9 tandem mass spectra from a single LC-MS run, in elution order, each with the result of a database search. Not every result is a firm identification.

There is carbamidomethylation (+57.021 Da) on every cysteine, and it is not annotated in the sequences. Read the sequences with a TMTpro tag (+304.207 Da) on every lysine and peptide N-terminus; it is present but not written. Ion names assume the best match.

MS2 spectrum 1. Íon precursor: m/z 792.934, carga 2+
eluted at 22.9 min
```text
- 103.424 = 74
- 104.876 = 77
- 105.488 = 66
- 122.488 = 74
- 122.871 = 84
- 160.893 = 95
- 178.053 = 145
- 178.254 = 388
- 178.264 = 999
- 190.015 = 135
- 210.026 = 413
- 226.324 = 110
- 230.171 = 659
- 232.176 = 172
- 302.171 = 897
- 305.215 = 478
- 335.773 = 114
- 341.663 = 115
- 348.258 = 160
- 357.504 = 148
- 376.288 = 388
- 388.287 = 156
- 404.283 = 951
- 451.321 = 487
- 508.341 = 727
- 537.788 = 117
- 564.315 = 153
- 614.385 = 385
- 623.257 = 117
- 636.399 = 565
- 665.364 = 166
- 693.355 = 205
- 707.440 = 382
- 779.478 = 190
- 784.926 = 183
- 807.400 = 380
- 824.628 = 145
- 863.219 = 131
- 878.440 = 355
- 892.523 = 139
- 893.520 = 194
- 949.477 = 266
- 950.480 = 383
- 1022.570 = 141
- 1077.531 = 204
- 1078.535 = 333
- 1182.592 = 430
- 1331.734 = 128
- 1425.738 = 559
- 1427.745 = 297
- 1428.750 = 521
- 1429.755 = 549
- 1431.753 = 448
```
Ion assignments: 451.321 [y1], 508.341 [y2], 636.399 [y3], 707.440 [y4], 892.523 [y6], 404.283 [b1], 564.315 [b2], 693.355 [b3], 807.400 [b4], 878.440 [b5], 949.477 [b6], 1077.531 [b7], 376.288 [a1], 665.364 [a3], 305.215 [tag ion]
Peptide matches:
1) VCENAAQGK, 0.90
Molecular formula: C54[13C]14H115N15[15N]4O21S
Calculated mass: 1583.8587 Da
Intensity explained: 36%

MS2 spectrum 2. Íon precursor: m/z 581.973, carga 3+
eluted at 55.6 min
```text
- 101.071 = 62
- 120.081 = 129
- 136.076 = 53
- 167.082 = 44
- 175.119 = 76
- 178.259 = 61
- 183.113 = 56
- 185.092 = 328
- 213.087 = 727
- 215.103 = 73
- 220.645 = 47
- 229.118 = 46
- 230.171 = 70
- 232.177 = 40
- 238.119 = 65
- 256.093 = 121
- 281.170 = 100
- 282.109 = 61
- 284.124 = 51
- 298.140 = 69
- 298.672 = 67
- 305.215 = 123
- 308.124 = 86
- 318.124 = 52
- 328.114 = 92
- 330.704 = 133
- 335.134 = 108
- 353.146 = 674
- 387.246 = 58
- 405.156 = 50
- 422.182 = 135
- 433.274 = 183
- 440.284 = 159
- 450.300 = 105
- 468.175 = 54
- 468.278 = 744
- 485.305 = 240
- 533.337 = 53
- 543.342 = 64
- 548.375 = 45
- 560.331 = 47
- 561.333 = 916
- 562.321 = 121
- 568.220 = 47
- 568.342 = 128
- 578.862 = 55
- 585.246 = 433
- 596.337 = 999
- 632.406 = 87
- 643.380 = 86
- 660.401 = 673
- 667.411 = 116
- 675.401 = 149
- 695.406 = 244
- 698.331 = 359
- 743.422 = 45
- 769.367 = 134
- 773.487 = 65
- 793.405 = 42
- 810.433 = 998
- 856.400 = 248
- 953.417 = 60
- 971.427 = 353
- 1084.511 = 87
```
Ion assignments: 175.119 [y1], 422.182 [y3], 585.246 [y4], 698.331 [y5], 769.367 [y6], 856.400 [y7], 971.427 [y8], 1084.511 [y9], 433.274 [b2], 561.333 [b3], 660.401 [b4], 773.487 [b5], 318.124 [y2-NH3], 405.156 [y3-NH3], 568.220 [y4-NH3], 284.124 [y4-H2O++], 953.417 [y8-H2O], 643.380 [b4-NH3], 533.337 [a3], 632.406 [a4], 101.071 [Imm-Q], 136.076 [Imm-Y], 305.215 [tag ion]
Peptide matches:
1) GAQVLDSAIYSCR, 0.99
Molecular formula: C68[13C]7H123N19[15N]2O24S
Calculated mass: 1742.8946 Da
Intensity explained: 37%

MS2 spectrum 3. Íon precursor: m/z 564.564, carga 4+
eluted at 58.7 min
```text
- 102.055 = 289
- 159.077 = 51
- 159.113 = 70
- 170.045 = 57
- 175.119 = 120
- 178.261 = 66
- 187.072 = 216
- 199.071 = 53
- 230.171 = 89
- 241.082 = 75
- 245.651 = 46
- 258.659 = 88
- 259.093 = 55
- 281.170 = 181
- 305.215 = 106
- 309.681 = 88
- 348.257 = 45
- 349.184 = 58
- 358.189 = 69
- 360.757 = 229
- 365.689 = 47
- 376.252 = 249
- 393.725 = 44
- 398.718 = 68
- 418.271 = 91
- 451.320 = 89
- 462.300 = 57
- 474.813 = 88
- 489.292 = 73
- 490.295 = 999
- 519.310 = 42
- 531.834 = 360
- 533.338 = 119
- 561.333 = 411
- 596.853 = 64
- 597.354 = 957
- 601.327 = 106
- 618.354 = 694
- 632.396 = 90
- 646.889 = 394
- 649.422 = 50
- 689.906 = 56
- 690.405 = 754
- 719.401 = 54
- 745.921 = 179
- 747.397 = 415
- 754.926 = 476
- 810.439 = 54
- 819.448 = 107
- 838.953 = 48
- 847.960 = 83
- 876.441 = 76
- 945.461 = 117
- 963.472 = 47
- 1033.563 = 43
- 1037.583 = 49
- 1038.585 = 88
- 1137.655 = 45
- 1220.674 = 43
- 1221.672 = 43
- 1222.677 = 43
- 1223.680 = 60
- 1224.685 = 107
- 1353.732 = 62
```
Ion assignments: 175.119 [y1], 360.757 [y3++], 418.271 [y4++], 474.813 [y5++], 531.834 [y6++], 597.354 [y7++], 646.889 [y8++], 690.405 [y9++], 754.926 [y10++], 819.448 [y11++], 847.960 [y12++], 376.252 [b1], 490.295 [b2], 561.333 [b3], 618.354 [b4], 747.397 [b5], 876.441 [b6], 963.472 [b7], 745.921 [y10-H2O++], 810.439 [y11-H2O++], 838.953 [y12-H2O++], 601.327 [b4-NH3], 945.461 [b7-H2O], 348.257 [a1], 462.300 [a2], 533.338 [a3], 719.401 [a5], 159.077 [GE-CO internal], 187.072 [GE internal], 241.082 [EE-H2O internal], 259.093 [EE internal], 102.055 [Imm-E], 305.215 [tag ion]
Peptide matches:
1) ANAGEESVMNLDKLR, 0.99
Molecular formula: C83[13C]14H165N23[15N]4O31S
Calculated mass: 2254.2237 Da
Intensity explained: 80%

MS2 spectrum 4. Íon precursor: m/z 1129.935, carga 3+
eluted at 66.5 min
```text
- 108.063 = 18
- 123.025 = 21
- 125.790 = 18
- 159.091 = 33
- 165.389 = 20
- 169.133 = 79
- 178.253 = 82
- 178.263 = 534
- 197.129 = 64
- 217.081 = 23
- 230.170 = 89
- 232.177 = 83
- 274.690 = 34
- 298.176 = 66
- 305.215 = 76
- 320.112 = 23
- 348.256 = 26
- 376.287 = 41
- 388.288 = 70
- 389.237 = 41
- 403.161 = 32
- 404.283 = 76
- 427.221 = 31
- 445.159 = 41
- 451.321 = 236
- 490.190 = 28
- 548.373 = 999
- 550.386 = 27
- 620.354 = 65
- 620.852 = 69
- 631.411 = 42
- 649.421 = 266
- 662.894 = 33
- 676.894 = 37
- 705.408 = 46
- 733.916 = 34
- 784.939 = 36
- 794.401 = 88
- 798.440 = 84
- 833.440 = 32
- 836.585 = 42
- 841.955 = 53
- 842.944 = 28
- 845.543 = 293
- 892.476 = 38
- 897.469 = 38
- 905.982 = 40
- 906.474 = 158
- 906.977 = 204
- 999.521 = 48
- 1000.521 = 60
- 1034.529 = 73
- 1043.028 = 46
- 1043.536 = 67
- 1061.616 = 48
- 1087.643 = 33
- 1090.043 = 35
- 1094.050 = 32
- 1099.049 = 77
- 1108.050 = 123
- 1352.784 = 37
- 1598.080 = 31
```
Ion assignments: 451.321 [y1], 548.373 [y2], 274.690 [y2++], 649.421 [y3], 845.543 [y5], 1061.616 [y7], 404.283 [b1], 836.585 [b2], 620.354 [b5++], 1352.784 [b6], 676.894 [b6++], 705.408 [b7++], 733.916 [b8++], 798.440 [b9++], 841.955 [b10++], 906.474 [b11++], 999.521 [b12++], 1043.028 [b13++], 631.411 [y3-H2O], 833.440 [b10-NH3++], 897.469 [b11-H2O++], 1099.049 [b14-NH3++], 376.287 [a1], 169.133 [PV-CO internal], 197.129 [PV internal], 217.081 [ES internal], 298.176 [PVT internal], 403.161 [SEW internal], 427.221 [ISEP internal], 490.190 [SEWS internal], 159.091 [Imm-W], 305.215 [tag ion], 620.852 [b5++ isotope], 906.977 [b11++ isotope], 1043.536 [b13++ isotope]
Peptide matches:
1) VKCENLGGESEWSEISEPVTPK, 0.99
Molecular formula: C130[13C]21H242N30[15N]6O48S
Calculated mass: 3386.7850 Da
Intensity explained: 67%

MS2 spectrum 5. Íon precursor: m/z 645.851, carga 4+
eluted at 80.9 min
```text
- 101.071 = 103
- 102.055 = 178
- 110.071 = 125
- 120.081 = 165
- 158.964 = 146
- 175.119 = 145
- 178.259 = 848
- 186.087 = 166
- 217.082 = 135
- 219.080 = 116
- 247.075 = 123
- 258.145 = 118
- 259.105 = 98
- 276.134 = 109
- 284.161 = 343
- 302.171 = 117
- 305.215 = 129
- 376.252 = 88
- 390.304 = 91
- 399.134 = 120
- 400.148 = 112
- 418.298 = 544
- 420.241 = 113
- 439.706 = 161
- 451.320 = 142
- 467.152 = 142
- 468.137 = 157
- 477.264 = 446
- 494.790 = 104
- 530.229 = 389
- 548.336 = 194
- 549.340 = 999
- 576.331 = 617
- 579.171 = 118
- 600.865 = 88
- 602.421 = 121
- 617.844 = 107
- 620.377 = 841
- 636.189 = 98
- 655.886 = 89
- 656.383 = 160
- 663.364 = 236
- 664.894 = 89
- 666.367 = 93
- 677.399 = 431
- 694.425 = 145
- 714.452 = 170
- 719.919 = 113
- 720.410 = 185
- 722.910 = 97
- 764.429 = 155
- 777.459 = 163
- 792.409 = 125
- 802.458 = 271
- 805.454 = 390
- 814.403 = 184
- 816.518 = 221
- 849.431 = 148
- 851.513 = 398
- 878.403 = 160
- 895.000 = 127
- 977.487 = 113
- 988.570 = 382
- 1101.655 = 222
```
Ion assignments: 175.119 [y1], 714.452 [y6], 851.513 [y7], 988.570 [y8], 494.790 [y8++], 1101.655 [y9], 600.865 [y10++], 664.894 [y11++], 802.458 [y13++], 895.000 [y15++], 420.241 [b1], 477.264 [b2], 576.331 [b3], 663.364 [b4], 792.409 [b5], 849.431 [b6], 977.487 [b7], 655.886 [y11-H2O++], 656.383 [y11-NH3++], 719.919 [y12-H2O++], 720.410 [y12-NH3++], 548.336 [a3], 101.071 [Imm-Q], 102.055 [Imm-E], 110.071 [Imm-H], 120.081 [Imm-F], 305.215 [tag ion]
Peptide matches:
1) DGVSEGQFQQVLHHELLAIR, 0.99
Molecular formula: C108[13C]7H183N31[15N]2O34
Calculated mass: 2579.3781 Da
Intensity explained: 38%

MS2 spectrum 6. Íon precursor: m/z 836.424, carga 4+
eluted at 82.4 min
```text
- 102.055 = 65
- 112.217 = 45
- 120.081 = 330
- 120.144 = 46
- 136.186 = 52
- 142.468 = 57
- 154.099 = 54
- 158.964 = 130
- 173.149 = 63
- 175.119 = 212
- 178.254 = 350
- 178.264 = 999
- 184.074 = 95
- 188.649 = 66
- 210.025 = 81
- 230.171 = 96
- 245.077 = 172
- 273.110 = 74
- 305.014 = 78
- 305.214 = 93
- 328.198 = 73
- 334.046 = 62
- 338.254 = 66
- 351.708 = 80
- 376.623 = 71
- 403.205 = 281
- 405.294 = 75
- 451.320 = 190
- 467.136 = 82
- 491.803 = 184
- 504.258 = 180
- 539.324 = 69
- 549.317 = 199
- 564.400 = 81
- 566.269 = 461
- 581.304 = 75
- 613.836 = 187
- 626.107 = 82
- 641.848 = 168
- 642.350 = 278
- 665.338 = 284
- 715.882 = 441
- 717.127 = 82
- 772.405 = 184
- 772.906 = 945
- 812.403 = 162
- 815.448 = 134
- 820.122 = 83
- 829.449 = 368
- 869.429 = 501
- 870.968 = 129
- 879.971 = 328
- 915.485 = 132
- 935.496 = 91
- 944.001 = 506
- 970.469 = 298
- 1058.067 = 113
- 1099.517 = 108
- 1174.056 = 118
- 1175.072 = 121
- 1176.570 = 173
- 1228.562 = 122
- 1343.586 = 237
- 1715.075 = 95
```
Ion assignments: 175.119 [y1], 403.205 [y4], 566.269 [y5], 665.338 [y6], 812.403 [y7], 869.429 [y8], 970.469 [y9], 1099.517 [y10], 1228.562 [y11], 1343.586 [y12], 491.803 [b3++], 549.317 [b4++], 613.836 [b5++], 642.350 [b6++], 715.882 [b7++], 772.906 [b8++], 829.449 [b9++], 879.971 [b10++], 915.485 [b11++], 944.001 [b12++], 870.968 [b10-H2O++], 245.077 [DE internal], 102.055 [Imm-E], 120.081 [Imm-F], 305.214 [tag ion]
Peptide matches:
1) NMKDEGFNITAGIDEETGFVYGGNR, 0.99
Molecular formula: C133[13C]14H226N34[15N]4O48S
Calculated mass: 3341.6484 Da
Intensity explained: 59%

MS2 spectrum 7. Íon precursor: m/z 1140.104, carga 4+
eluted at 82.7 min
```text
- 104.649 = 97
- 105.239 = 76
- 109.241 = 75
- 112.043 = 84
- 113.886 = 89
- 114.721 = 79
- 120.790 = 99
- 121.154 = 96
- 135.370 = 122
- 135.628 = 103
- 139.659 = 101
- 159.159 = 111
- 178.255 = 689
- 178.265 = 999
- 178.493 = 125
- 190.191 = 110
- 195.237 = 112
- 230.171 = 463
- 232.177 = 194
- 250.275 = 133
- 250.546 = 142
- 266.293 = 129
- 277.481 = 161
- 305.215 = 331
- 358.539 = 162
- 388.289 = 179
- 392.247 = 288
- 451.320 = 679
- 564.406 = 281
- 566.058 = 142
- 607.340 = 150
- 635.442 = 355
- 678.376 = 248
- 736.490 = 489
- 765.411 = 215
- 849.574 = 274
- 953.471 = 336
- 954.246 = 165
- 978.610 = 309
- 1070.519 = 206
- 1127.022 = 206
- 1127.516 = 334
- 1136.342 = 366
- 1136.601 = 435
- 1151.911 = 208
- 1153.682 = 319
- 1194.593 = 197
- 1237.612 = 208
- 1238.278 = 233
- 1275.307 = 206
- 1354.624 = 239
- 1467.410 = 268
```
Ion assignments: 451.320 [y1], 564.406 [y2], 635.442 [y3], 736.490 [y4], 849.574 [y5], 978.610 [y6], 392.247 [b1], 607.340 [b3], 678.376 [b4], 765.411 [b5], 953.471 [b7], 1127.022 [b19++], 305.215 [tag ion], 1127.516 [b19++ isotope]
Peptide matches:
1) SSQASGMSEQASATCPPRDPEQVAELKQELTALK, 0.90
Molecular formula: C174[13C]21H325N47[15N]6O66S2
Calculated mass: 4556.3672 Da
Intensity explained: 36%

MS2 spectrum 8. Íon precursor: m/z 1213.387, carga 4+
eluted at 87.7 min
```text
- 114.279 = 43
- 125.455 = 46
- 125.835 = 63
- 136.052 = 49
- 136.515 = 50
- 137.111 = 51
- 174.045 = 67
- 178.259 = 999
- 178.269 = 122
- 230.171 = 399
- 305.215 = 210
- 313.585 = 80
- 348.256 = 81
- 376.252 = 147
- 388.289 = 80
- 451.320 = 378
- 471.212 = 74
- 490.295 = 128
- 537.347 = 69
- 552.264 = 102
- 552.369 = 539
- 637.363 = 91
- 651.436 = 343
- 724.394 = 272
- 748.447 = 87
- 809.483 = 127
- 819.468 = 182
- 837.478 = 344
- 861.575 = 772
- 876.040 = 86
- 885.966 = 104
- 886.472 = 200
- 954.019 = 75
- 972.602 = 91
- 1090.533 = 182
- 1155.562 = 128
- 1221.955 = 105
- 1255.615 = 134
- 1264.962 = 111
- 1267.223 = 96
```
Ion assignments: 451.320 [y1], 552.369 [y2], 651.436 [y3], 861.575 [y5], 876.040 [y10++], 376.252 [b1], 490.295 [b2], 637.363 [b3], 724.394 [b4], 837.478 [b5], 748.447 [b8++], 885.966 [b10++], 1090.533 [b13++], 972.602 [y6-NH3], 819.468 [b5-H2O], 348.256 [a1], 809.483 [a5], 305.215 [tag ion], 886.472 [b10++ isotope]
Peptide matches:
1) ANFSLPEKCDYMDEVTYGELEKEEAQPIVTK, 0.90
Molecular formula: C191[13C]28H345N41[15N]8O68S2
Calculated mass: 4849.5188 Da
Intensity explained: 60%

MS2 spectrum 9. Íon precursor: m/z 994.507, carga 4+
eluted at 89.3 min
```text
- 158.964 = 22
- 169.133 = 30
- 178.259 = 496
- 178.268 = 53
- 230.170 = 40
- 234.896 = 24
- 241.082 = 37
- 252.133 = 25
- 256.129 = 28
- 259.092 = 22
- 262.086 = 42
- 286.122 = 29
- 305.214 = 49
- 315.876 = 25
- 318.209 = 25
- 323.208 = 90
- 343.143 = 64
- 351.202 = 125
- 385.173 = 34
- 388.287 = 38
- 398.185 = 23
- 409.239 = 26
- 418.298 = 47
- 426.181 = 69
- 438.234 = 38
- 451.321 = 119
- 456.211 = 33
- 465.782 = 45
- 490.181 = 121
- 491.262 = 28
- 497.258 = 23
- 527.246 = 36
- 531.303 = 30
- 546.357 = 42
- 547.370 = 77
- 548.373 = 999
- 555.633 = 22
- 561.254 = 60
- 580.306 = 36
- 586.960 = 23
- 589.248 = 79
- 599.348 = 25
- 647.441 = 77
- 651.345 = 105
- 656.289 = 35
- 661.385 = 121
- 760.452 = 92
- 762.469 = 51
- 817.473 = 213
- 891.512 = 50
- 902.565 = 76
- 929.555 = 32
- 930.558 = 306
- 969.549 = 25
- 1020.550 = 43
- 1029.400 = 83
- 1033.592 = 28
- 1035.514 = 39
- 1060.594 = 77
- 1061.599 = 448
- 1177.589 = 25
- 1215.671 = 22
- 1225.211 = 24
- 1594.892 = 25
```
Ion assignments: 451.321 [y1], 548.373 [y2], 647.441 [y3], 762.469 [y4], 891.512 [y5], 1020.550 [y6], 418.298 [b1], 546.357 [b2], 661.385 [b3], 760.452 [b4], 817.473 [b5], 930.558 [b6], 1061.599 [b7], 902.565 [a6], 241.082 [EE-H2O internal], 252.133 [PGP internal], 256.129 [PAS internal], 259.092 [EE internal], 262.086 [GGM(ox) internal], 286.122 [PMG internal], 343.143 [PMGG internal], 351.202 [VPGP internal], 385.173 [PASE internal], 438.234 [PGPVS internal], 456.211 [PASEA internal], 490.181 [PMGGM(ox) internal], 527.246 [PASEAA internal], 589.248 [PMGGM(ox)V internal], 305.214 [tag ion]
Peptide matches:
1) IQDVGLMPMGGM(ox)VPGPVSAAAPASEAAEEEDVPK, 0.50
2) IQDVGLMPM(ox)GGMVPGPVSAAAPASEAAEEEDVPK, 0.35

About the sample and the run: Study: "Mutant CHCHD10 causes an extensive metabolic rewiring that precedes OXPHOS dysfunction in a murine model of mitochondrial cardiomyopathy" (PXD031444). The sample is from Mus musculus. Sample details: material: heart. Cleavage enzyme: trypsin. Peptides were fragmented with HCD and the spectra were recorded on Orbitrap Fusion Lumos.